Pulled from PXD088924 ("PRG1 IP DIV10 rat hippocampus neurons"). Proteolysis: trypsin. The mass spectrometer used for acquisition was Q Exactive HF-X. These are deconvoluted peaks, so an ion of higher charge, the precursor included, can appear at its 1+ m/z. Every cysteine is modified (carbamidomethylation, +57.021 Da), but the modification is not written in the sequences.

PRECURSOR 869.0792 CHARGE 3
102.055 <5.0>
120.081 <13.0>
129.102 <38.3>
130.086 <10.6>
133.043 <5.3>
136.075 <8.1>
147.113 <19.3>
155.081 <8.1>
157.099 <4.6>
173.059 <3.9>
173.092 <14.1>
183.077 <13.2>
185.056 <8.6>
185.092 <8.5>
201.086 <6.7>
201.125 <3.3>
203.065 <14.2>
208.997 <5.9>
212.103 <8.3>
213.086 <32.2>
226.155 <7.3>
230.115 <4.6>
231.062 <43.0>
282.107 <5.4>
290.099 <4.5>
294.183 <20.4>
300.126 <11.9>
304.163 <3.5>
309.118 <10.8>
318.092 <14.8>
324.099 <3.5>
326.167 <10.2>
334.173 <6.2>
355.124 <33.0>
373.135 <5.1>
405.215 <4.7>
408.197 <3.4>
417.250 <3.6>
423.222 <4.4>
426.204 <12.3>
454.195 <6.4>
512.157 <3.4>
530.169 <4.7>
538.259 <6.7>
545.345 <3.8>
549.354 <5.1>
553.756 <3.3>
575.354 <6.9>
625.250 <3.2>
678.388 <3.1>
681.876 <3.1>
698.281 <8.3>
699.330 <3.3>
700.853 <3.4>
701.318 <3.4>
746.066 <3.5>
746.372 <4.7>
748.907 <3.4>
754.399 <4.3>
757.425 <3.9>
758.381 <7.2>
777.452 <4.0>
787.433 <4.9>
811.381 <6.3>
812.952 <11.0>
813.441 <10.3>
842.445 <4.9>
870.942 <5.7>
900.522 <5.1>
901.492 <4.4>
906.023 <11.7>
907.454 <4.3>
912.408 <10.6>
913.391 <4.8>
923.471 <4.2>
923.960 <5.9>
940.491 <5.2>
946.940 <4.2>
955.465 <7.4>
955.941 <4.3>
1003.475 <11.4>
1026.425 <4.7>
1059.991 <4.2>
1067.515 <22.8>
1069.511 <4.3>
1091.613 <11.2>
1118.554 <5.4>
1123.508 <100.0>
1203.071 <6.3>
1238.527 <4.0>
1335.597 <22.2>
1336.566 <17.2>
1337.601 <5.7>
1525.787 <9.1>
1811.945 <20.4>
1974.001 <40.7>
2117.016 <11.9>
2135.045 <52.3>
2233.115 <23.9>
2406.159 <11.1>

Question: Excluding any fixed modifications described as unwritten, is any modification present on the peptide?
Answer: No modification to report.

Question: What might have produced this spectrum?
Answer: EAGDVCYADVYRDGTGVVEFVRK - almost certain

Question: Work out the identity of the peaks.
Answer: 1974.00 y_17, 129.10 y_1-18, 355.12 b_4-18, 2233.12 y_19, 1067.52 y_18^2+, 147.11 y_1, 173.09 a_2, 183.08 b_2-18, 120.08 imm F, 2117.02 y_18-17, 1091.61 y_10, 812.95 y_14^2+, 130.09 y_1-17, 1525.79 y_13, 136.08 imm Y, 201.09 b_2, 454.20 b_5-18, 1203.07 y_21^2+, 133.04 imm C(cam), 373.14 b_4, 549.35 y_4, 102.06 a_1, 230.12 a_3, 754.40 y_13-18^2+, 777.45 y_6, 678.39 y_5, 681.88 y_12^2+

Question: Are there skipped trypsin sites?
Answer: After R12 and R22; 2 in total.

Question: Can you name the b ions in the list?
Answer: b2 and b4.